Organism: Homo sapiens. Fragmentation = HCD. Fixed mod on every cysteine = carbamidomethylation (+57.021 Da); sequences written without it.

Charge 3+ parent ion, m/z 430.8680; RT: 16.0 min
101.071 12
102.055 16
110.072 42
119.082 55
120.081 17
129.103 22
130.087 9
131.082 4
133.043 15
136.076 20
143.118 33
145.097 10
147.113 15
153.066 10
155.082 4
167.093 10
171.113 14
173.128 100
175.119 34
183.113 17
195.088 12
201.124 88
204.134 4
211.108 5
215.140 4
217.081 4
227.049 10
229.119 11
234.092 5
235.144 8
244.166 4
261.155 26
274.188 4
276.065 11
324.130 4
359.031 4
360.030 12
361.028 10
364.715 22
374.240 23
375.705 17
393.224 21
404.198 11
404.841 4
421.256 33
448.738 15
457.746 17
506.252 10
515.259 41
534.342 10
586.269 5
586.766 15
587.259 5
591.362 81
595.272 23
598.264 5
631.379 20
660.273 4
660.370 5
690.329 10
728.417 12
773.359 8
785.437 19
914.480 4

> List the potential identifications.
TCDEGHGIFVR
Match confidence: almost certain
Lower-ranked matches: none found

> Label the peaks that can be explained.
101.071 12 unknown
102.055 16 immonium E
110.072 42 immonium H
119.082 55 unknown
120.081 17 immonium F
129.103 22 unknown
130.087 9 unknown
131.082 4 unknown
133.043 15 immonium C(cam)
136.076 20 unknown
143.118 33 unknown
145.097 10 unknown
147.113 15 unknown
153.066 10 unknown
155.082 4 unknown
167.093 10 unknown
171.113 14 unknown
173.128 100 unknown
175.119 34 y1
183.113 17 unknown
195.088 12 unknown
201.124 88 unknown
204.134 4 unknown
211.108 5 unknown
215.140 4 unknown
217.081 4 unknown
227.049 10 unknown
229.119 11 unknown
234.092 5 a2
235.144 8 unknown
244.166 4 unknown
261.155 26 unknown
274.188 4 y2
276.065 11 unknown
324.130 4 internal-EGH
359.031 4 unknown
360.030 12 unknown
361.028 10 unknown
364.715 22 y6 2+
374.240 23 unknown
375.705 17 unknown
393.224 21 y7 2+
404.198 11 unknown
404.841 4 unknown
421.256 33 y3
448.738 15 y8-H2O 2+
457.746 17 y8 2+
506.252 10 y9-H2O 2+
515.259 41 y9 2+
534.342 10 y4
586.269 5 y10-H2O 2+
586.766 15 y10-NH3 2+
587.259 5 unknown
591.362 81 y5
595.272 23 y10 2+
598.264 5 unknown
631.379 20 unknown
660.273 4 unknown
660.370 5 unknown
690.329 10 unknown
728.417 12 y6
773.359 8 unknown
785.437 19 y7
914.480 4 y8

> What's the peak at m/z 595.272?
The identity of the m/z 595.272 peak is y10 2+: the last 10 residues (CDEGHGIFVR), charge 2+.

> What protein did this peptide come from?
Dynactin subunit 1 (DCTN1, Q14203), residues 80 to 90.

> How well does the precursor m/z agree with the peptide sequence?
m/z (calc) = 430.8680; error = -0.1 ppm.